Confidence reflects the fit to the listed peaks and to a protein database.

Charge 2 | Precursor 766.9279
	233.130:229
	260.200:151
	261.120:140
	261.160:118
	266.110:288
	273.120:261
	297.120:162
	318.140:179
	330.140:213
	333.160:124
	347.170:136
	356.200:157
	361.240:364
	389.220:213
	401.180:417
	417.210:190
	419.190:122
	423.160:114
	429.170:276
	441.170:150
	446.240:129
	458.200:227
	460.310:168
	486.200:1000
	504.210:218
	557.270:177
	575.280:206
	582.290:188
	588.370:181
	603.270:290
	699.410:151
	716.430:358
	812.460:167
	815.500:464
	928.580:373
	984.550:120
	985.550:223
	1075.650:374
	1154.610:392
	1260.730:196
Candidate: SGQGQFLVQQVTLK, 99%
Modifications: none | Molecular formula: C68H113N19O21 | Precursor error: +3.5 ppm | Matched intensity: 47% | Cleavages seen: 10 of 13 | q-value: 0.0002 | Measured neutral mass: 1531.841 Da | Cleavage: one end was not made by the enzyme
Fragment assignments:
	233.130:229 ?
	260.200:151 y2
	261.120:140 ?
	261.160:118 internal FL
	266.110:288 ?
	273.120:261 b3
	297.120:162 ?
	318.140:179 ?
	330.140:213 b4
	333.160:124 ?
	347.170:136 ?
	356.200:157 ?
	361.240:364 y3
	389.220:213 internal QFL
	401.180:417 ?
	417.210:190 ?
	419.190:122 ?
	423.160:114 ?
	429.170:276 ?
	441.170:150 b5-NH3
	446.240:129 internal GQFL
	458.200:227 b5
	460.310:168 y4
	486.200:1000 ?
	504.210:218 ?
	557.270:177 ?
	575.280:206 ?
	582.290:188 ?
	588.370:181 y5
	603.270:290 ?
	699.410:151 y6-NH3
	716.430:358 y6
	812.460:167 ?
	815.500:464 y7
	928.580:373 y8
	984.550:120 ?
	985.550:223 ?
	1075.650:374 y9
	1154.610:392 b11-H2O
	1260.730:196 y11

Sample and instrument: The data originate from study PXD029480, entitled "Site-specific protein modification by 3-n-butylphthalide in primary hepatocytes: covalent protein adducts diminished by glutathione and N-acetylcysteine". Organism of origin: Rattus norvegicus. The proteins were cleaved with trypsin. The spectra were recorded on Q Exactive HF-X.